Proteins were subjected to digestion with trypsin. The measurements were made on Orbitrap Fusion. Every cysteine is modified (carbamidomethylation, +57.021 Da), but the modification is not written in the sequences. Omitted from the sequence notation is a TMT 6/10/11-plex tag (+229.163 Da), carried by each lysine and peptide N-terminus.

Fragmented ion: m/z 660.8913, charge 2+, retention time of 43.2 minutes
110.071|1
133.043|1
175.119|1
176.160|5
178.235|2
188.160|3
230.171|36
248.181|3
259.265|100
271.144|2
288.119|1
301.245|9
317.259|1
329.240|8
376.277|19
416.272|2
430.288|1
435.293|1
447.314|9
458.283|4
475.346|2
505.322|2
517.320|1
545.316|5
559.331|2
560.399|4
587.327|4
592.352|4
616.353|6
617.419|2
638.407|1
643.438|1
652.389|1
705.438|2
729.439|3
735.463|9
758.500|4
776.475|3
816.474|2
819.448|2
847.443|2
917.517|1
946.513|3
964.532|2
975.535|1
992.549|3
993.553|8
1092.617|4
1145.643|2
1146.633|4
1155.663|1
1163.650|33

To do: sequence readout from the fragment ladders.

The precursor's neutral mass is 1319.768 Da, given m/z 660.8913 and charge 2+.

y-ion ladder, read starting at the C-terminus, from H2O plus a proton (19.018):
y1 376.277: +357.259 = K(+229.16)
y2 505.322: +129.045 = E
y3 592.352: +87.030 = S
y4 705.438: +113.086 = L/I
y5 776.475: +71.037 = A
y7 992.549: +216.074 = a gap that could be D + T, or E + S
Subtracting the last y ion from MH+: 328.23 = V with the terminal +229.16

In the b series, reading runs from the N-terminus and begins at a proton (1.007):
b1 329.240: +328.233 = V with the terminal +229.16
b2 416.272: +87.032 = S
b3 545.316: +129.044 = E
b4 616.353: +71.037 = A
b5 729.439: +113.086 = L/I
b6 816.474: +87.035 = S
From: last b ion; to: whole peptide (MH+ - H2O); difference: 486.29 = a gap that could be E + K(+229.16)

We match the spectrum to VSEALSEK, calculated mass 1319.770 Da. These steps cannot tell L from I.

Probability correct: 99%
Marked peaks:
tag ion	230.17
internal-SEA	288.12
a1	301.25
b1	329.24
y1	376.28
b2	416.27
y2	505.32
a3	517.32
b3	545.32
y3	592.35
b4	616.35
y4	705.44
b5	729.44
y5	776.48
b6	816.47
y7	992.55